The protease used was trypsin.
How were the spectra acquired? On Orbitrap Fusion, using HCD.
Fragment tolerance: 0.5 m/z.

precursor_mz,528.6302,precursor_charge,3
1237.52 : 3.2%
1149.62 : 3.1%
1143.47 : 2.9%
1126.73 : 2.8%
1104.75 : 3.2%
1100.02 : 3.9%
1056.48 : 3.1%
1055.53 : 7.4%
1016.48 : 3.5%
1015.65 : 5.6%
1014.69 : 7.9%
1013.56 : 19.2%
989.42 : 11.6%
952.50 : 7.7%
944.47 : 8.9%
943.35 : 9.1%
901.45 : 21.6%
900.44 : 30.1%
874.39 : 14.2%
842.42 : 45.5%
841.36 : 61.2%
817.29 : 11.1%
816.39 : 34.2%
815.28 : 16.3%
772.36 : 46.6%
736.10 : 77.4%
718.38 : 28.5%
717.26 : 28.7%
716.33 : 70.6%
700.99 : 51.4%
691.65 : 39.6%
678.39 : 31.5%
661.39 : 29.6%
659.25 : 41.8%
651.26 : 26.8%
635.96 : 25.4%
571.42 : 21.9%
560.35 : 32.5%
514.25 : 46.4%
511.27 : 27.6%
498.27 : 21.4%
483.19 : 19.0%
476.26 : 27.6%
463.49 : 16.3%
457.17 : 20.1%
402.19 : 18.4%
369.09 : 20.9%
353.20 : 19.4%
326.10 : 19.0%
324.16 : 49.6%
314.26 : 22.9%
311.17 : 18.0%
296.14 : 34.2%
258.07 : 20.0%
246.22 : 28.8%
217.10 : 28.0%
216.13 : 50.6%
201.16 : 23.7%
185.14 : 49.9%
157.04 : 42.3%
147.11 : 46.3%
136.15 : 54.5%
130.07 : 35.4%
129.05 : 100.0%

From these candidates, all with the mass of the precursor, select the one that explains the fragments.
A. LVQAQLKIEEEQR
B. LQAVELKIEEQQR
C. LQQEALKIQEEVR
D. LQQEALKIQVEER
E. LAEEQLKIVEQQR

E fits best.

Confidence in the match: 99%
Ion assignments: 157.04 a2 or y1-H2O; 185.14 b2; 216.13 y3^2+; 296.14 b3-H2O; 314.26 b3; 463.49 b8^2+; 498.27 y8-H2O^2+; 560.35 y4; 571.42 y9^2+; 635.96 y10^2+; 659.25 y5; 736.10 y12^2+; 772.36 y6; 900.44 y7; 901.45 y7 M+1; 1013.56 y8; 1014.69 y8 M+1